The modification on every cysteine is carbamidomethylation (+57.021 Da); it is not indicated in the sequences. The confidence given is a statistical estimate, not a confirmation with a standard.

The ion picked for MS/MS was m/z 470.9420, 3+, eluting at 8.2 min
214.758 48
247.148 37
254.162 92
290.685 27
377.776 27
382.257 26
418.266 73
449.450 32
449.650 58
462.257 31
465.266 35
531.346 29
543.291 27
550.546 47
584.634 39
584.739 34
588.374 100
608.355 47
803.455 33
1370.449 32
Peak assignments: b(2) at 254.162, b(3) at 382.257, y(3) at 418.266, prec-NH3 3+ at 465.266, y(4) at 531.346, y(5) at 588.374, b(5) at 608.355, y(7) at 803.455
Peptide: RPKPESQGIK[+72.0211]AK
Estimated probability: 85%
Other candidates: other (15%)
Modified residues: lactylation on K10 | Chemical formula: C61H107N19O19 | Monoisotopic mass: 1409.7991 Da | Precursor mass error: +3.6 ppm | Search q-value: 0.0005 | Protein match: Zinc finger protein 281 (ZNF281, Q9Y2X9) | Species: Homo sapiens | Neutral mass: 1409.804 Da | Stretches of unproven order: R1-P2, P4-E5, S6-Q7, K10-K12

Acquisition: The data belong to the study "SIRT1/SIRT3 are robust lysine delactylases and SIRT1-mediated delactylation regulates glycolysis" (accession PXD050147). The sample under study is from Homo sapiens. The study asks whether the sirtuins SIRT1 and SIRT3 remove lysine lactylation (Kla) and which proteins they target. Proteins from wild-type, SIRT1 knockout and SIRT3 knockout HepG2 cells were digested, and lactylated or acetylated peptides were enriched with pan-specific antibodies and quantified. Experimental condition: strain: HepG2; material: cells; health: hepatoblastoma; genotype: wild type; extract: lysine lactylation peptide enrichment (pan anti-Kla). Digest: trypsin. The fragmentation method was HCD, and the measurements were made on Q Exactive HF.